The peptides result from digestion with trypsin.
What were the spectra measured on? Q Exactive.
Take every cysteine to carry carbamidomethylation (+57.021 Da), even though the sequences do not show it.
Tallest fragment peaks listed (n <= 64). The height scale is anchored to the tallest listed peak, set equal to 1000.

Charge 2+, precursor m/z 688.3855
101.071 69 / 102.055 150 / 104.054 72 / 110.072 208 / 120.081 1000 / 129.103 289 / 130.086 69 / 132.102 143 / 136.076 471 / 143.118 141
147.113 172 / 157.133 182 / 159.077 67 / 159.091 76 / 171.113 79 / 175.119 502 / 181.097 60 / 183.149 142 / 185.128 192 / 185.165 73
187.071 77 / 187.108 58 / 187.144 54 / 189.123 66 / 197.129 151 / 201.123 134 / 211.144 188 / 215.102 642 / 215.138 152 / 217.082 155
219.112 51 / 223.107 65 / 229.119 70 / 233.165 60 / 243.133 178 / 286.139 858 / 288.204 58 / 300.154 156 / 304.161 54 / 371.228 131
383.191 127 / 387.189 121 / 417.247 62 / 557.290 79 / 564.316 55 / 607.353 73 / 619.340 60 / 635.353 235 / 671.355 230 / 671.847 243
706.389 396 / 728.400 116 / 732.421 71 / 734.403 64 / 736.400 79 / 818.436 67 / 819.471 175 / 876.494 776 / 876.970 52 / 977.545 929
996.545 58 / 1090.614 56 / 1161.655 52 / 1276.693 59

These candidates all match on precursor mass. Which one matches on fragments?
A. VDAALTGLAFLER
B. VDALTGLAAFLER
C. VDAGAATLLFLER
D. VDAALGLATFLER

The answer is B. Matched b and y fragment ions: 10 for A, 15 for B, 9 for C and 10 for D.

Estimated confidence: 99%
Assigned peaks: 120.08 F immonium | 977.55 y9 | 286.14 b3 | 876.49 y8 | 215.10 b2 | 175.12 y1 | 706.39 y6 | 635.35 y5 | 185.13 int AL | 157.13 int AL-CO | 243.13 int LE | 819.47 y7 | 300.15 int DAL | 215.14 int LT | 197.13 int LT-H2O | 102.06 E immonium | 143.12 int GL-CO | 557.29 b6 | 171.11 int GL | 187.07 int DA | 159.08 int TG | 417.25 y3 | 1276.69 y12 | 187.11 a2 | 1090.61 y10 | 564.32 y4 | 187.14 int LT-CO | 304.16 y2 | 1161.66 y11 | 219.11 int AF